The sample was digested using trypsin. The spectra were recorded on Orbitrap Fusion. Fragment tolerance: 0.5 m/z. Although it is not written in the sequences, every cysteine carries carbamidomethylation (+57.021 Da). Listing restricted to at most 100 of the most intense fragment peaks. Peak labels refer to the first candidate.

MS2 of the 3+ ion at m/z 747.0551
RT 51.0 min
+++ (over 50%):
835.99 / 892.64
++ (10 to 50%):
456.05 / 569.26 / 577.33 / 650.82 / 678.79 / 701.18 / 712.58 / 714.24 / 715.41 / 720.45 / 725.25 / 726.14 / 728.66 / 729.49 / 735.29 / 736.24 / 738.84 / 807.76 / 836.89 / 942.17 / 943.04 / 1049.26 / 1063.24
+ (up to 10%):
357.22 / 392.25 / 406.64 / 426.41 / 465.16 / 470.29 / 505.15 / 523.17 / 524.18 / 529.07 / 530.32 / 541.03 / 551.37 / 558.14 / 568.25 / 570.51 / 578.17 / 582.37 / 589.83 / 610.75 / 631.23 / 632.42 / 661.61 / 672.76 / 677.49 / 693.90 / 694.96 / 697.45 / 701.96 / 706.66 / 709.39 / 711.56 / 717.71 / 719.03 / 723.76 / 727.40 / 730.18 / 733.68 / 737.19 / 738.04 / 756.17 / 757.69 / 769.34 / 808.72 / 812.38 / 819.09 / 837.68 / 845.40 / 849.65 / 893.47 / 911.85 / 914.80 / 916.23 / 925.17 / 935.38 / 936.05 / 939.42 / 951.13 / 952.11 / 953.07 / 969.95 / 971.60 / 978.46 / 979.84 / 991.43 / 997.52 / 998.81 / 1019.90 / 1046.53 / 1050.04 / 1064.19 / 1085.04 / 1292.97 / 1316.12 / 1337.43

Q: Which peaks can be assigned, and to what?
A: {"b5": 456.05, "b6": 569.26, "y11++": 650.82, "y12++": 678.79, "y13++": 714.24, "b8": 725.25, "b16++": 756.17, "y14++": 757.69, "y15++": 807.76, "b9": 812.38, "y16++": 835.99, "y17++": 892.64, "y18++": 942.17, "y20++": 1049.26}

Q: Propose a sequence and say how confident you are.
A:
1. AADVVLGVSAGSIEELHDTVEK (99%)

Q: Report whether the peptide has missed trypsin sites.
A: None.

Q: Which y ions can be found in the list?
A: y11, y12, y13, y14, y15, y16, y17, y18 and y20.

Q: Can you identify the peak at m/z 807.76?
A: What appears at m/z 807.76 is y15++, namely the last 15 residues (VSAGSIEELHDTVEK), charge 2+.

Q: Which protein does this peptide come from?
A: Acetyl-CoA decarbonylase/synthase complex subunit gamma (acsC, A0AAC9W2C6), residues 197 to 218; number of other genes with the same peptide: 1.